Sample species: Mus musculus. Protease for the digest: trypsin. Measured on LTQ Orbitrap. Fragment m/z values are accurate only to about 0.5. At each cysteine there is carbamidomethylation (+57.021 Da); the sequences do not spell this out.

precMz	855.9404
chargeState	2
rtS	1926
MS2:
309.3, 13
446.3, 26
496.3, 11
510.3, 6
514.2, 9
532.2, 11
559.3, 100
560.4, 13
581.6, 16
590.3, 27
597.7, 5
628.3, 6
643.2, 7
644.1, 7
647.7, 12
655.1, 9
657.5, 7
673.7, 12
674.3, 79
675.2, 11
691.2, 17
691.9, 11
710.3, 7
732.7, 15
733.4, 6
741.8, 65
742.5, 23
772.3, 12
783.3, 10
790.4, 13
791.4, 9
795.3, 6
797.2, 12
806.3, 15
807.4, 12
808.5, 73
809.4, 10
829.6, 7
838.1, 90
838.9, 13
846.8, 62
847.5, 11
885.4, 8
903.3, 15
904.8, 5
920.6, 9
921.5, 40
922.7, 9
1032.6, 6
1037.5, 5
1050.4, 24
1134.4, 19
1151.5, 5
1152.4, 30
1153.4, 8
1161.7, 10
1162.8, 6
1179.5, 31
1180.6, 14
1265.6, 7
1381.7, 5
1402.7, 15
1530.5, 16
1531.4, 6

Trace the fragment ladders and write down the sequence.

Neutral precursor mass: 1709.866 Da, from m/z 855.9404 at charge 2+.

y series, read from the C-terminus, starting from water plus a proton (19.018):
y(n) 309.3: +290.3 = an unassigned stretch
y(n) 446.3: +137.0 = H
y(n) 559.3: +113.0 = L/I
y(n) 674.3: +115.0 = D
y(n) 808.5: +134.2 = an unassigned stretch
y(n) 921.5: +113.0 = L/I
y(n) 1050.4: +128.9 = E
y(n) 1179.5: +129.1 = E
y(n) 1381.7: +202.2 = tentatively A + M, or D + S, or T + T, order unknown
MH+ exceeds the last y ion by 329.2, corresponding to an unassigned stretch

b fragments, read from the N-terminus, starting with one proton (1.007):
b(n) 532.2: +531.2 = an unassigned stretch
b(n) 903.3: +371.1 = an unassigned stretch
b(n) 1037.5: +134.2 = an unassigned stretch
b(n) 1152.4: +114.9 = D
b(n) 1265.6: +113.2 = L/I
b(n) 1402.7: +137.1 = H
b(n) 1530.5: +127.8 = K/Q
Delta mass, final b ion to full peptide (MH+ minus water): 162.4 = an unassigned stretch

Partial sequence: [329.2][202.2]EEL[134.2]DLH(K/Q)[162.4]. Any L could be I.

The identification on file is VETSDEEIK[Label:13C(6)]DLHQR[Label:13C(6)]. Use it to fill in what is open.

Gap 329.2 -> VET (329.159)
Gap 202.2 -> SD (202.059)
Gap 134.2 -> K[Label:13C(6)] (134.115)
Gap 162.4 -> R[Label:13C(6)] (162.121)
The whole peptide comes to 1709.862 Da, against 1709.866 measured.

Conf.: firm, 99%
Peak annotations: y4 (559.3), y5 (674.3), y6 (808.5), y12^2 (741.8), prec-18^2 (846.8), y7 (921.5), y9 (1179.5), b10 (1152.4), y9^2 (590.3), y3 (446.3), y8 (1050.4), b10-18 (1134.4), y11^2 (691.2), b13 (1530.5), y13^2 (806.3), b8 (903.3), b12 (1402.7), y9+i (1180.6), y4+i (560.4), y2 (309.3), y6-18 or b7 (790.4), b7-18 (772.3), y10^2 (647.7), b5 (532.2), y5+i (675.2), y6+i (809.4), b5-18 (514.2), b8-18 (885.4), b10+i (1153.4), b6-17 (644.1), b6-18 (643.2), b11 (1265.6), y5-17 (657.5), b13+i (1531.4), y8-18 (1032.6), b9 (1037.5), y11 (1381.7)